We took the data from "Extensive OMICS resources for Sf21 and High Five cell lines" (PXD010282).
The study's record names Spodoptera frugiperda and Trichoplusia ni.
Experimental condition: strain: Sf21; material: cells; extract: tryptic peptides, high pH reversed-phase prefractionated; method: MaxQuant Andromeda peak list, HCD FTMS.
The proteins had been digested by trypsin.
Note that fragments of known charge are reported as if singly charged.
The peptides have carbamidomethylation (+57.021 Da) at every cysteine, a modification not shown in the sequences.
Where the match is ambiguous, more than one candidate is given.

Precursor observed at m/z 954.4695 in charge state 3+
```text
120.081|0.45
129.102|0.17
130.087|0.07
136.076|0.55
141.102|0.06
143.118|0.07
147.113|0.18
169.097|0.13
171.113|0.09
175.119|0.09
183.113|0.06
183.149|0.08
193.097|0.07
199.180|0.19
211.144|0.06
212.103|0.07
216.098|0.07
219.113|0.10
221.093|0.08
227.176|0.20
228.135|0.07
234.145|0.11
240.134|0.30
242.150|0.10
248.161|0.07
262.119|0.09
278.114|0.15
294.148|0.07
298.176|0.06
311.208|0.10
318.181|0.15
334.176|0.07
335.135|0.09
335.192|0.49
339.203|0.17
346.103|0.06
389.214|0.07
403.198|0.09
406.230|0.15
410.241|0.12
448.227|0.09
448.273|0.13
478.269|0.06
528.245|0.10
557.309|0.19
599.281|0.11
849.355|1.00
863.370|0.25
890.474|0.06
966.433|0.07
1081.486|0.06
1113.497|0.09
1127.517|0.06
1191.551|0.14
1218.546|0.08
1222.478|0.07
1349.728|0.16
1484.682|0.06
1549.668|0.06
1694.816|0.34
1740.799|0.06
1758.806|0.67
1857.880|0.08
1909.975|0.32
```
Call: IGYNPAAVAFVPISGWHGDNM[+15.9949]LEASTK
How sure: fairly high, 90%
Could also be: none
Mods: oxidation on M21; Molecular formula: C129H193N33O39S; Precursor error: +0.4 ppm; Share of listed intensity explained: 53%; Observed mass: 2860.387 Da
Explained peaks: 1758.81 y16; 136.08 imm(Y); 335.19 y3; 120.08 imm(F); 1694.82 y16-CH4SO; 240.13 internal PAA; 557.31 internal PAAVAF; 147.11 y1; 339.20 internal PAAV; 129.10 y1-H2O; 406.23 y4; 318.18 internal VAF; 410.24 internal PAAVA; 599.28 b6-NH3; 242.15 internal AAV; 528.25 b5-NH3; 171.11 b2; 335.14 internal GYN; 1218.55 y11; 1857.88 y17; 130.09 y1-NH3; 143.12 a2; 248.16 y2; 334.18 b3; 1484.68 y14-CH4SO; 1740.80 y16-H2O; 298.18 internal PIS; 1081.49 y10